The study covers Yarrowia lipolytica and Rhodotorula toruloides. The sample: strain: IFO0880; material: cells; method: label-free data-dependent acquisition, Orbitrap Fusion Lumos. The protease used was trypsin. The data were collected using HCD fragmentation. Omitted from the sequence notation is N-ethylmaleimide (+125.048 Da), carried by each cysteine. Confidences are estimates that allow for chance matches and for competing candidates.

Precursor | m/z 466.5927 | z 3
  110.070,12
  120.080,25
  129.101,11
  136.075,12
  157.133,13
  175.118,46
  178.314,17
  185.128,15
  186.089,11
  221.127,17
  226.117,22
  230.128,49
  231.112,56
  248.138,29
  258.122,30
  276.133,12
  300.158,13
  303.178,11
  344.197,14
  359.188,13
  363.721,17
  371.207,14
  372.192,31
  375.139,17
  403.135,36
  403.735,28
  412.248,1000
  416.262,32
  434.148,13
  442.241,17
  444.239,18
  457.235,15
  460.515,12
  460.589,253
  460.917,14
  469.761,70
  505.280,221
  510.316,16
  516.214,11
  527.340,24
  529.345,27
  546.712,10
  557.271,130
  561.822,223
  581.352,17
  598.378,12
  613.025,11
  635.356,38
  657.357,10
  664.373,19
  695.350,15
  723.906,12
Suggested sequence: QFLADPQAPVRR (high, 99%)
Modified residues: none; Monoisotopic mass: 1396.7575 Da; Share of listed intensity explained: 82%; Organism: Rhodotorula toruloides; Neutral mass: 1396.756 Da; Specificity: one end was not made by the enzyme
Marked peaks:
- 120.080: imm F
- 157.133: internal-LA-CO
- 175.118: y1
- 185.128: internal-LA
- 226.117: internal-PQ
- 248.138: a2
- 258.122: b2-H2O
- 276.133: b2
- 363.721: y6^2
- 371.207: b3-H2O
- 372.192: b3-NH3
- 403.735: y7-NH3^2
- 412.248: y7^2
- 442.241: b4-H2O
- 460.589: parent-H2O^3
- 460.917: parent-NH3^3
- 469.761: y8^2
- 505.280: y9^2
- 510.316: y4-NH3
- 527.340: y4
- 557.271: b5-H2O
- 561.822: y10^2
- 581.352: y5-NH3
- 598.378: y5
- 635.356: y11^2